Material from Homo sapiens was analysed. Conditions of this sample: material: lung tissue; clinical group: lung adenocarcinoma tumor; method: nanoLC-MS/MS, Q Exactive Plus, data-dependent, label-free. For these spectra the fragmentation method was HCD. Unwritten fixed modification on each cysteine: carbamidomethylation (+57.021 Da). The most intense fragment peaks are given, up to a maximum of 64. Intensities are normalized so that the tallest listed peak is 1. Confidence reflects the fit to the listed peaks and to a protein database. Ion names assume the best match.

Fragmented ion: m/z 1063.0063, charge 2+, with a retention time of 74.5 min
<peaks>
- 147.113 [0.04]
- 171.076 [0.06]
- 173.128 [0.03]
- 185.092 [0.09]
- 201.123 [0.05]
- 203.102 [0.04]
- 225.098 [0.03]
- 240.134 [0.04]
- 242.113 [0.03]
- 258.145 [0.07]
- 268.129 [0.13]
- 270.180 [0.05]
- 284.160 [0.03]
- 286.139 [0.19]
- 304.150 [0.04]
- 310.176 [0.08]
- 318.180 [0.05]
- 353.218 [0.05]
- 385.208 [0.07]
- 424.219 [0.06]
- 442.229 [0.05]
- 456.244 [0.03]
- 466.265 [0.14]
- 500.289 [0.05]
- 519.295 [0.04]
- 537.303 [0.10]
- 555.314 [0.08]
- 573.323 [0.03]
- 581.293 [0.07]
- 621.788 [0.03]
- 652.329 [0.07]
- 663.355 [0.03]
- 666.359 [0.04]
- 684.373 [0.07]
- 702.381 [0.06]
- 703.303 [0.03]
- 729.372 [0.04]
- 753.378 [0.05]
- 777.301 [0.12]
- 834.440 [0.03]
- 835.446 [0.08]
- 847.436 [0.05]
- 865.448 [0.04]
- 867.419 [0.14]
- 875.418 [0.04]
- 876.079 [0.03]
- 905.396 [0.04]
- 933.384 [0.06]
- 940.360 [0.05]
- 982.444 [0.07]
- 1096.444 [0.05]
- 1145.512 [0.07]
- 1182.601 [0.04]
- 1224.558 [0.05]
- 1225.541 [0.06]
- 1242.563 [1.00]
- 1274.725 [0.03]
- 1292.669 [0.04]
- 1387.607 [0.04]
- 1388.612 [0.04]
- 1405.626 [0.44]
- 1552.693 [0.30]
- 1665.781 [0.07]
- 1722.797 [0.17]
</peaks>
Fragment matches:
y1 +K	147.113
y2 +Y	310.176
y4 +GV	466.265
y5 +D	581.293
y6 +A	652.329
y7 +T	753.378
y8 +N	867.419
y9 +N[Deamidated]	982.444
y10 +Y	1145.512
y11 +P	1242.563
y11^2+	621.788
y12 +Y	1405.626
y13 +F	1552.693
y14 +L	1665.781
y15 +G	1722.797
b2 +TT	203.102
b3 +T	304.150
b6 +VGL	573.323
y11-H2O	1224.558
y11-NH3	1225.541
y12-H2O	1387.607
b2-H2O	185.092
b3-H2O	286.139
b4-H2O	385.208
b5-H2O	442.229
b6-H2O	555.314
b7-H2O	702.381
b8-H2O	865.448
TV-CO internal	173.128
TV internal	201.123
TVG-H2O internal	240.134
TVG internal	258.145
VGL internal	270.180
GLF internal	318.180
y12-H2O M+1	1388.612
Best match: TTTVGLFYPYN[Deamidated]NTADGVYK (0.98)
Modified residues: deamidation on N11
Theoretical neutral mass: 2124.0052 Da
Share of listed intensity explained: 73%
Bond coverage: 16 of 18
Protein match: Platelet glycoprotein 4 (CD36, P16671)
Position in protein: 195-213
Organism: Homo sapiens
Measured neutral mass: 2123.998 Da